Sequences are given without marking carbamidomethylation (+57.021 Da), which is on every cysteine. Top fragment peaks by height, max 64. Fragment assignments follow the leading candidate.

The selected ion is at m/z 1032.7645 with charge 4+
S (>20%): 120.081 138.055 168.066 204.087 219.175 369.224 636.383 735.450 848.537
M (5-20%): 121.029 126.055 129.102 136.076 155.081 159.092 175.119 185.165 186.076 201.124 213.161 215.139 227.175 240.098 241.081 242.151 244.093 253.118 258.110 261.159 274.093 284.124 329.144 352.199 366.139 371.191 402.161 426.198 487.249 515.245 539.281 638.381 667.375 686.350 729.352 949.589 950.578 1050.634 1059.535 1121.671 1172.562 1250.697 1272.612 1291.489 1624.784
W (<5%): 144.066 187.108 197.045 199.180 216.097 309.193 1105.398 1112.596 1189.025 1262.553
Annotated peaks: 175.12 y1 +R; 369.22 y3 +PP; 636.38 y6 +PGI; 735.45 y7 +V; 848.54 y8 +L; 949.59 y9 +T; 1050.63 y10 +T; 1121.67 y11 +A; 1250.70 y12 +E; 402.16 b4; 515.25 b5 +I; 1105.40 b10; 1291.49 b11 +W; 1189.03 b21^2+; 1262.55 b22^2+ +F; 352.20 y3-NH3; 487.25 a5; 155.08 int. PG; 185.17 int. LV-CO; 199.18 int. II-CO; 213.16 int. LV; 215.14 int. TL; 216.10 int. SQ; 227.18 int. II; 240.10 int. QE-H2O; 242.15 int. IQ; 244.09 int. QD; 258.11 int. QE; 261.16 int. IF; 284.12 int. PGE; 329.14 int. QEA; 371.19 int. IQE; 426.20 int. PGEAA; 539.28 int. PGEAAI; 120.08 F immonium; 136.08 Y immonium; 159.09 W immonium
ID: ASQDIDDDMNWYQQKPGEAAIFIIQEATTLVPGIPPR
Probability correct: 90%
Mods: none
Formula: C184H283N47O59S
Precursor error: -0.5 ppm
Share of listed intensity explained: 59%
Cleavages seen: 15 of 36
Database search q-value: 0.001
Precursor neutral mass: 4127.029 Da
Order taken from the database: A1-D4, D6-N10, Y12-I21, I23-Q25, P32-I34

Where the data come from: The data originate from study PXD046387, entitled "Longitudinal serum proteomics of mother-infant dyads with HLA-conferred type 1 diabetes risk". The origin of the sample is Homo sapiens. Digestion enzyme: trypsin. MS/MS on Q Exactive HF, fragmentation by HCD.